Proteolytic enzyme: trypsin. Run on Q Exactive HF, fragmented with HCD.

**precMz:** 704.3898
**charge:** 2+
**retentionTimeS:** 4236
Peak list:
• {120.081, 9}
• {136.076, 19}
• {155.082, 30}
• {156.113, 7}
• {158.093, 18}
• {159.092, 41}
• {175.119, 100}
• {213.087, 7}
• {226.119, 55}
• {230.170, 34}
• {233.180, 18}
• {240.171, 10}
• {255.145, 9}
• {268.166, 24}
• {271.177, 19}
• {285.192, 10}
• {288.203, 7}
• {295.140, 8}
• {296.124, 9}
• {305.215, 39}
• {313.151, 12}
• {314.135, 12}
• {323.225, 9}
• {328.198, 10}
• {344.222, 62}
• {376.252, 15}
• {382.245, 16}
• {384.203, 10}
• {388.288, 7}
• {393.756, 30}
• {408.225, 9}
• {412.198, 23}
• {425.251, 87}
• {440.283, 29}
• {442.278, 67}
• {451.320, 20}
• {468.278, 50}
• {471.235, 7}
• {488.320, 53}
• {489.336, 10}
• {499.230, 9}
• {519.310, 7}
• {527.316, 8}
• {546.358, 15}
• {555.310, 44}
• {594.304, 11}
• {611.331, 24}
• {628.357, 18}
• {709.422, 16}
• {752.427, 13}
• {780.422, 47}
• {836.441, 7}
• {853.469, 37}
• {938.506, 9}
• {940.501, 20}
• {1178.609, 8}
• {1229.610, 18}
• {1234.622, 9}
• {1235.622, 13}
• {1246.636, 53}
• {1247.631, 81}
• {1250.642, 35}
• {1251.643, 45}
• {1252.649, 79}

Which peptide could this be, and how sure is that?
{"(tmtpro)-YSPQWPGIR": "99%"}

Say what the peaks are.
Y immonium 136.076
y1-17 158.093
W immonium 159.092
y1 175.119
int PGI 268.166
y2-17 271.177
y2 288.203
int SPQ-18 295.140
cleaved tag 305.215
int SPQ 313.151
y3-17 328.198
int PQW 412.198
y4-17 425.251
a1 440.283
y4 442.278
b1 468.278
int SPQW 499.230
a2 527.316
b2 555.310
y5-17 611.331
y5 628.357
a4 752.427
b4 780.422
y7-17 836.441
y7 853.469
y8 940.501

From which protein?
3-oxo-5-alpha-steroid 4-dehydrogenase 1 (Srd5a1, P24008), residues 41 to 49; number of other genes with the same peptide: 1.

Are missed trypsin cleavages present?
No.

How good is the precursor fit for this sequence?
With a calculated m/z of 704.3888, the error comes to +1.4 ppm.

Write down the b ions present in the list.
b1, b2 and b4.